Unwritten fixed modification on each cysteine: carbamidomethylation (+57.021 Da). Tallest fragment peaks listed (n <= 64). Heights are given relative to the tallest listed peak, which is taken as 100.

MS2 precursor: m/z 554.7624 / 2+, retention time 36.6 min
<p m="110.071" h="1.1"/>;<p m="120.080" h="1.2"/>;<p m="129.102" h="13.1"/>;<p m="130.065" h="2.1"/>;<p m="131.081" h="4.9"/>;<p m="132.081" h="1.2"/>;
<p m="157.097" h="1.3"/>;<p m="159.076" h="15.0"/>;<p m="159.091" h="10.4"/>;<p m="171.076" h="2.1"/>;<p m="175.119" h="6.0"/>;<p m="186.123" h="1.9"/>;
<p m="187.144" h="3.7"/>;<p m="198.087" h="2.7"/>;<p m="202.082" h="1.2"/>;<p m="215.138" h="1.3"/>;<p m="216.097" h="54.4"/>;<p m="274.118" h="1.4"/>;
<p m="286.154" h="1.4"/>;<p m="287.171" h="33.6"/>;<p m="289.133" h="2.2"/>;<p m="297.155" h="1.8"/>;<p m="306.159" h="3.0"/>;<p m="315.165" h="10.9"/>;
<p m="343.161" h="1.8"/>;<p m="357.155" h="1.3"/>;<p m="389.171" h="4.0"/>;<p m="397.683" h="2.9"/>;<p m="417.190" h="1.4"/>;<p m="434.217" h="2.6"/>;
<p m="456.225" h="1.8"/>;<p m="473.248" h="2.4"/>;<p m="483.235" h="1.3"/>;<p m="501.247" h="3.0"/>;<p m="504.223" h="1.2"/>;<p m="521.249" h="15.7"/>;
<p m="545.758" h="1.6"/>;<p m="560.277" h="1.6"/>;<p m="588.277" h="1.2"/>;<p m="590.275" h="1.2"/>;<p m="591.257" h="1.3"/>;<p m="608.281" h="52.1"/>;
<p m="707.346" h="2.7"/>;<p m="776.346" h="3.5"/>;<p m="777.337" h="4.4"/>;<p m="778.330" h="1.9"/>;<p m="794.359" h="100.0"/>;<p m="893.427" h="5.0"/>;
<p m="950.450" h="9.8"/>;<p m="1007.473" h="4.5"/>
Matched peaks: y6+ = 794.36, b3+ = 216.10, y5+ = 608.28, a4+ = 287.17, y4+ = 521.25, b2+ = 159.08, int. GV-CO = 129.10, b4+ = 315.17, imm. W = 159.09, y8+ = 950.45, y1+ = 175.12, y7+ = 893.43, a2+ = 131.08, y9+ = 1007.47, y6-NH3+ = 777.34, y6-NH3++ = 389.17, y6-H2O+ = 776.35, b5+ = 501.25, y2+ = 306.16, y6++ = 397.68, b3-H2O+ = 198.09, y3+ = 434.22, a5+ = 473.25, y2-NH3+ = 289.13, b4-H2O+ = 297.16, precursor-H2O++ = 545.76, a6+ = 560.28, int. VW = 286.15, int. WS = 274.12, y3-NH3+ = 417.19, y5-NH3+ = 591.26, int. GV = 157.10, b5-H2O+ = 483.24, y5-H2O+ = 590.28, b6+ = 588.28, y4-NH3+ = 504.22
Top candidate: TGGVWSSQMR (99%)
Mods: none; Calculated monoisotopic mass: 1107.5131 Da; Precursor error: -2.6 ppm; Intensity explained: 94%; Protein: F-box/WD repeat-containing protein 7 (FBXW7, Q969H0); Species: Homo sapiens; Precursor neutral mass: 1107.510 Da; Order not fixed by the main ion series: none

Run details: Derived from Homo sapiens. The data were collected using HCD fragmentation.